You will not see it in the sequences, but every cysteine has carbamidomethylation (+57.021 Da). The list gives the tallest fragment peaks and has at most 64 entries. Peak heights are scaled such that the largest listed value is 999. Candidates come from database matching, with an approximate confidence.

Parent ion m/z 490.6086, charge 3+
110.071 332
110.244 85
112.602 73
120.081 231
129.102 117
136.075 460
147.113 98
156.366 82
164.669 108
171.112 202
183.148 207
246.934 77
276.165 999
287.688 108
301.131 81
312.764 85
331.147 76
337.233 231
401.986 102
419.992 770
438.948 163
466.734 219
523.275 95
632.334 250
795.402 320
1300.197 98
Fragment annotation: imm H at 110.071 | imm Y at 136.075 | a2 at 171.112 | y2 at 276.165 | int HY at 301.131 | y8(2+) at 466.734 | y9(2+) at 523.275 | y6 at 632.334 | y7 at 795.402
Best hit: TPLLLHYAGLDTR
Confidence: 90%
Close rivals: none close
Chemical formula: C67H108N18O19
Calculated mass: 1468.8038 Da
Explained intensity: 52%
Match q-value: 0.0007
Source protein: Carboxymethylenebutenolidase (Fjoh_4137, A5FCC4)
Position in protein: 224-236
Neutral mass: 1468.804 Da
Residues the ladder does not order: T1-L4, A8-D11, T12-R13

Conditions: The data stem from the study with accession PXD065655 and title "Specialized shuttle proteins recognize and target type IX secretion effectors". The sample was obtained from Flavobacterium johnsoniae. Peptides were produced with trypsin as the protease. The peptides were measured on Q Exactive Plus. Processing: isotope clusters collapsed and converted to charge 1; other peaks left as measured.